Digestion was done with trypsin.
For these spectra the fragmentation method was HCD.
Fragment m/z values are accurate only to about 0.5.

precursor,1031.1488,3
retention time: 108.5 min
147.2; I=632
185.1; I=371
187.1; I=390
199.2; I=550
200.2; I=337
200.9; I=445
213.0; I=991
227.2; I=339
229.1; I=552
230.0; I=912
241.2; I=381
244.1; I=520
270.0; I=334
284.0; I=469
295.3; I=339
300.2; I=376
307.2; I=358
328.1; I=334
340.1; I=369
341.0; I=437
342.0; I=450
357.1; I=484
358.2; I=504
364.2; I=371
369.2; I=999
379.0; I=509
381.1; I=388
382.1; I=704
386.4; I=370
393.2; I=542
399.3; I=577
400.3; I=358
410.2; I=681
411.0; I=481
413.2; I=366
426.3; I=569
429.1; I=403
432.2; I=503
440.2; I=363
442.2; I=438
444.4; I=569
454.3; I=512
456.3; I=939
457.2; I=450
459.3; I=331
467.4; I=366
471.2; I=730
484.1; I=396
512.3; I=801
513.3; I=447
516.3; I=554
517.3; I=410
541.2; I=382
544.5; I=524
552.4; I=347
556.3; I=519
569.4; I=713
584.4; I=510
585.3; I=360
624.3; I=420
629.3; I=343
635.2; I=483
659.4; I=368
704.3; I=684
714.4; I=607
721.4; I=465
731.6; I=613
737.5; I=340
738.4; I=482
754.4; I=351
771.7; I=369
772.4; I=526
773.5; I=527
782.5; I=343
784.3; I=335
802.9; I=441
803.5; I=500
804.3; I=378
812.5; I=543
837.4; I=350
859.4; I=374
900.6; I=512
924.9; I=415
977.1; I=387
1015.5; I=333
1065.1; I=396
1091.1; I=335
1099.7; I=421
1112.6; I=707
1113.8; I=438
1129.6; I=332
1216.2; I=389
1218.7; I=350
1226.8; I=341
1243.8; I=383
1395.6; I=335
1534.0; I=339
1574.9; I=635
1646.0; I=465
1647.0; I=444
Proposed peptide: DPEGLFLQDNIVAEFSVDENGH(cam)MSATAK
Chance of being right: 20%
Next best: DPEGLFLQDNIVAEFSVDENGHM(cam)SATAK, 15%
Measured neutral mass: 3090.425 Da
Fragment ions under the best match: 147.2 is y1, 185.1 is a2, 399.3 is b4, 512.3 is b5, 659.4 is b6, 771.7 is b14²⁺, 772.4 is b7, 859.4 is y8, 900.6 is b8, 1015.5 is b9, 1129.6 is b10